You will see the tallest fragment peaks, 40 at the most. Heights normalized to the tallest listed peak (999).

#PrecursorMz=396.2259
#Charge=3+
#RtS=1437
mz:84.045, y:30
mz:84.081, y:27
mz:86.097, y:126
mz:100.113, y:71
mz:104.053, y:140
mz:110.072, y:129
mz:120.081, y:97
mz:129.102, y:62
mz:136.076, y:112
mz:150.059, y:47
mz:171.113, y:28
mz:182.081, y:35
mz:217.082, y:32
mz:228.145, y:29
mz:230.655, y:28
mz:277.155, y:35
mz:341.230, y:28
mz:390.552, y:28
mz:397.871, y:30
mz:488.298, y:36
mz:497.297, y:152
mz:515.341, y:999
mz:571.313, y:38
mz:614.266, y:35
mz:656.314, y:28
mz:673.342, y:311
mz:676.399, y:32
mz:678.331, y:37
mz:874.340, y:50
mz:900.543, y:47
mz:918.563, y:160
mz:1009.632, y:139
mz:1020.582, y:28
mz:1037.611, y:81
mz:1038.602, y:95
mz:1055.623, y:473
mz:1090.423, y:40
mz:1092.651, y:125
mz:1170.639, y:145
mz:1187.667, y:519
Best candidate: ARLFQKRHM
Posterior probability: 0.99
Not ruled out: n/a
Modified residues: none | Molecular formula: C52H87N19O11S | Precursor mass error: +0.5 ppm | Share of listed intensity explained: 18% | Protein match: Dolichyl pyrophosphate Glc1Man9GlcNAc2 alpha-1,3-glucosyltransferase (ALG8, Q9BVK2) | Position in protein: 178-186 | Organism: Homo sapiens | Precursor neutral mass: 1185.656 Da
Fragment matches: Q-NH3 immonium (84.045), K-NH3 immonium (84.081), L/I immonium (86.097), M immonium (104.053), H immonium (110.072), F immonium (120.081), y1+ (150.059), b2+ (228.145), b3+ (341.230), parent-NH3+++ (390.552), b4+ (488.298), y4+ (571.313), b8-NH3+ (1020.582), b8+ (1037.611)

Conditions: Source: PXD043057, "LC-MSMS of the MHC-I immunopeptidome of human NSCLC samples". Sample: Homo sapiens. The sample: material: lung tumor tissue; clinical group: non-small cell lung carcinoma; extract: MHC class I immunoprecipitation (W6/32), eluted peptides. Measurement was carried out with no protease digestion. Acquired on orbitrap.